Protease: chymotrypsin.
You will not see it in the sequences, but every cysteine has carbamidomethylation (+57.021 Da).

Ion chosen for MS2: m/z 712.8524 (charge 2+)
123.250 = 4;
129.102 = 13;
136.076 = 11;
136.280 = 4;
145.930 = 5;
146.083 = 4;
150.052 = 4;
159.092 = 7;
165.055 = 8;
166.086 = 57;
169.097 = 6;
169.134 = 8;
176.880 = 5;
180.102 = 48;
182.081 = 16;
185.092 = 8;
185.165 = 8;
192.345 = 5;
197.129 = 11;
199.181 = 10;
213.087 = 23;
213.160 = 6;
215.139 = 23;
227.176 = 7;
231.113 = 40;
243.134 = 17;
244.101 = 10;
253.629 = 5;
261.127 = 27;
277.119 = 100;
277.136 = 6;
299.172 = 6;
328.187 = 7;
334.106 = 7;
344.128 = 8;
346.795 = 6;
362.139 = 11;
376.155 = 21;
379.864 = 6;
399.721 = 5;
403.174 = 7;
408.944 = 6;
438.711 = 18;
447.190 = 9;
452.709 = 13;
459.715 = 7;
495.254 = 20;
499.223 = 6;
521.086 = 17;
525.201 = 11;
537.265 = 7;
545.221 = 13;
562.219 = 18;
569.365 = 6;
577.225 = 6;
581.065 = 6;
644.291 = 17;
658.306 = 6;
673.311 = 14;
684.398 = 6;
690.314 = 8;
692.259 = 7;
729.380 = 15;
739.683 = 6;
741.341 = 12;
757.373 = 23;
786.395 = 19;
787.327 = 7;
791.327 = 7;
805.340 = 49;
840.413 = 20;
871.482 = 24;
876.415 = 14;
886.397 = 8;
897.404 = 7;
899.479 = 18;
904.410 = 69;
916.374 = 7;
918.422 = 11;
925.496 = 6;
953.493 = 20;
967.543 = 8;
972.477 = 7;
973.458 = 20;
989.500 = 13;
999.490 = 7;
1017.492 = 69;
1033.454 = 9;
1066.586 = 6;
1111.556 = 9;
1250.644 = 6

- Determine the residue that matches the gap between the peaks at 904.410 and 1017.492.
  Here the gap is 113.082, a match for leucine or isoleucine (L/I) with its residue mass of 113.084.

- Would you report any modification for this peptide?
  Yes. What should be reported: oxidation on M2.

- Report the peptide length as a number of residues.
  Residue count: 12.

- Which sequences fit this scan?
  IM[Oxidation]DADKDVLIEF (prob. 0.99)

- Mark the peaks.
  166.086  y1
197.129  b2-CH4SO
261.127  b2
277.119  y2-H2O
328.187  int(DVL)
334.106  int(M[Oxidation]DA)
376.155  b3
403.174  b7++
447.190  b4
452.709  b8++
562.219  b5
690.314  b6
741.341  b7-CH4SO
787.327  b7-H2O
805.340  b7
840.413  b8-CH4SO
876.415  a8
886.397  b8-H2O
904.410  b8
953.493  b9-CH4SO
989.500  a9
999.490  b9-H2O
1017.492  b9
1066.586  b10-CH4SO